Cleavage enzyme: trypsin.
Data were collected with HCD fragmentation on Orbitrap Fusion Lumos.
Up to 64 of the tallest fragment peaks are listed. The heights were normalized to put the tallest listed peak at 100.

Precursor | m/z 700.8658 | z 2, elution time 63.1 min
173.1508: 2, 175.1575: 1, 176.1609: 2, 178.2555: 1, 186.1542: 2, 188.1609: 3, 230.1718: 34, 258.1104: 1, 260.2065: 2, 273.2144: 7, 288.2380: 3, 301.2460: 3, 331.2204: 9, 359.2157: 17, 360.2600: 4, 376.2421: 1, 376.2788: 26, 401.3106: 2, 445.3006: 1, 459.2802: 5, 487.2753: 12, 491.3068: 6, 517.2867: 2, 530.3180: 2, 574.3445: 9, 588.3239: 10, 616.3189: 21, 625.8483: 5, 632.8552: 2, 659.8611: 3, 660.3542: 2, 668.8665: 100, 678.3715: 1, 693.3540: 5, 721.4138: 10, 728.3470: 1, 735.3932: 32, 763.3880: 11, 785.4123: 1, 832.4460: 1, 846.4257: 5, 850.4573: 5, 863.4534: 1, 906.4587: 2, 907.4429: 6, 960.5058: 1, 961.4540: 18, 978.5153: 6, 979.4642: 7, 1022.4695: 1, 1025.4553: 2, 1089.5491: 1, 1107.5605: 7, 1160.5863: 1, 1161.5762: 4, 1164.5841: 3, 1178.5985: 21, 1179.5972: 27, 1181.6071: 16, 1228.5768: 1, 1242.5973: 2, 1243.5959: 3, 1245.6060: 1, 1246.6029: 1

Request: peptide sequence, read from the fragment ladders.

Neutral precursor mass: 1399.717 Da, from m/z 700.8658 at charge 2+.

y series read C-terminus first; origin at water plus a proton (19.018):
y1 376.2788: +357.2610 = K(+229.16)
y2 491.3068: +115.0280 = D
y4 785.4123: +294.1055 = a gap consistent with F + M(+15.99), or M + Y
The whole peptide (MH+) lies 615.31 above the last y ion, matching a gap that this step does not resolve

We read the b series from the N-terminus, starting from a proton (1.007):
b1 359.2157: +358.2084 = E with the terminal +229.16
b2 487.2753: +128.0596 = Q
b3 616.3189: +129.0436 = E
b4 763.3880: +147.0691 = F
b6 1025.4553: +262.0673 = a gap consistent with D + M(+15.99), or M + M
(MH+ - H2O) less the final b ion: 357.26 = K(+229.16)

From b 763.3880, y 491.3068 and the neutral mass: 147.04 = M(+15.99)

Result: [+229.1629]-EQEFM[+15.9949]DK[+229.1629], 1399.706 Da (calculated).

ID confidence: 99%
Assignments: y1 +K[+229.1629] at 376.28 | y2 +D at 491.31 | y4 +FM[+15.9949] at 785.41 | b1 +[+229.1629]-E at 359.22 | b2 +Q at 487.28 | b3 +E at 616.32 | b4 +F at 763.39 | b6 +M[+15.9949]D at 1025.46 | y3-CH4SO at 574.34 | y4-CH4SO at 721.41 | y5-CH4SO at 850.46 | y6-CH4SO at 978.52 | b5-CH4SO at 846.43 | b6-CH4SO at 961.45 | a1 at 331.22 | a2 at 459.28 | a3 at 588.32 | a4 at 735.39 | precursor-CH4SO^2 at 668.87 | intact tag at 230.17